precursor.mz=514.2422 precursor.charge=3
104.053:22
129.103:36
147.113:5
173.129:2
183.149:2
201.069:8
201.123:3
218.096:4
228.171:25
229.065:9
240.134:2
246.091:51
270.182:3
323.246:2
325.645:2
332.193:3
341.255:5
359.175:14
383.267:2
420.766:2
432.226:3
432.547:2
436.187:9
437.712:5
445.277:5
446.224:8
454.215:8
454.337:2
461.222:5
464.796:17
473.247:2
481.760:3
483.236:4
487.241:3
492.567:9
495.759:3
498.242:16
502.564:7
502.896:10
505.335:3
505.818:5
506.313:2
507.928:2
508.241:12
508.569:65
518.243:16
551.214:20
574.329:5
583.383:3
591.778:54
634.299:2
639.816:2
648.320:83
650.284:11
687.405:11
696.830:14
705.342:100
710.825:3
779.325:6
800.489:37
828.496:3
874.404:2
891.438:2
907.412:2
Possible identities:
1. MNLFQKEVDC(cam)EK | high, 99%
Monoisotopic mass: 1539.7062 Da
Mass error: -0.9 ppm
Matched intensity: 72%
Bonds covered: 10 of 11
Measured neutral mass: 1539.705 Da
Fragment ions:
104.053:22 M immonium
129.103:36 y1-H2O
147.113:5 y1
173.129:2 ?
183.149:2 ?
201.069:8 ?
201.123:3 ?
218.096:4 a2
228.171:25 ?
229.065:9 b2-NH3
240.134:2 ?
246.091:51 b2
270.182:3 ?
323.246:2 ?
325.645:2 y5(2+)
332.193:3 ?
341.255:5 ?
359.175:14 b3
383.267:2 ?
420.766:2 ?
432.226:3 ?
432.547:2 y10(3+)
436.187:9 y3
437.712:5 b7-NH3(2+)
445.277:5 ?
446.224:8 b7(2+)
454.215:8 y7(2+)
454.337:2 ?
461.222:5 ?
464.796:17 ?
473.247:2 ?
481.760:3 ?
483.236:4 ?
487.241:3 b8-NH3(2+)
492.567:9 ?
495.759:3 b8(2+)
498.242:16 ?
502.564:7 ?
502.896:10 ?
505.335:3 ?
505.818:5 ?
506.313:2 ?
507.928:2 ?
508.241:12 precursor-H2O(3+)
508.569:65 precursor-NH3(3+)
518.243:16 y8(2+)
551.214:20 y4
574.329:5 ?
583.383:3 ?
591.778:54 y9(2+)
634.299:2 b5
639.816:2 ?
648.320:83 y10(2+)
650.284:11 y5
687.405:11 ?
696.830:14 y11-NH3(2+)
705.342:100 y11(2+)
710.825:3 ?
779.325:6 y6
800.489:37 ?
828.496:3 ?
874.404:2 ?
891.438:2 b7
907.412:2 y7

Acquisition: Recorded for this sample: run type: standard. Tandem mass spectra were obtained by HCD. These are synthetic peptides, not a digest.